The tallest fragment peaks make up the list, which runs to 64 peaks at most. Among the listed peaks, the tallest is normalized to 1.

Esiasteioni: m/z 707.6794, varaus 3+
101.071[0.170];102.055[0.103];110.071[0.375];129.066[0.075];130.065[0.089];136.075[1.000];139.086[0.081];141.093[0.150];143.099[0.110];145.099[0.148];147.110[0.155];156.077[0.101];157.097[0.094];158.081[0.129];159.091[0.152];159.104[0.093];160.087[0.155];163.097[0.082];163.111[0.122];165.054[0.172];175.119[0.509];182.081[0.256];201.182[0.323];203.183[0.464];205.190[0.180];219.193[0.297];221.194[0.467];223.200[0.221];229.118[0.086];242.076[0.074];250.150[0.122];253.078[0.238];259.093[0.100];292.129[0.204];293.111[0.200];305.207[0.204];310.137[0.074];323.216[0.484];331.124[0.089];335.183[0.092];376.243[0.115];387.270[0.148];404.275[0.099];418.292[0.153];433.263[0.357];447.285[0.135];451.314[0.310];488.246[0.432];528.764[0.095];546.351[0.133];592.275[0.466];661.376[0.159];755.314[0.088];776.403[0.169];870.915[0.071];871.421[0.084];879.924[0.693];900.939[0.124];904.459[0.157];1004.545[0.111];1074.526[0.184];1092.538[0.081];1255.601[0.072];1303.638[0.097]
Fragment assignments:
136.075 imm Y
433.263 b1
182.081 y1
305.207 cleaved tag
292.129 y2-H2O
293.111 y2-NH3
1074.526 b7-H2O
101.071 imm Q
776.403 b4
661.376 b3
904.459 b5
546.351 b2
331.124 internal DQS
1092.538 b7
310.137 y2
1255.601 b8
ID: (itraq8)-QIDDQSTYLLDSGAQY
Estimated confidence: almost certain
Modifications: an iTRAQ 8-plex tag on the N-terminus | Matched intensity: 27% | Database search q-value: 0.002 | Taxon: Penaeus vannamei | Neutral mass: 2120.016 Da | Termini: one end was not made by the enzyme

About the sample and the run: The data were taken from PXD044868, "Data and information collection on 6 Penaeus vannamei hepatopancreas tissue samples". Source species: Penaeus vannamei. Recorded for this sample: material: hepatopancreas; treatment: white spot syndrome virus infection; time: 12 h post infection. The protease here was trypsin. These spectra were measured on Q Exactive HF.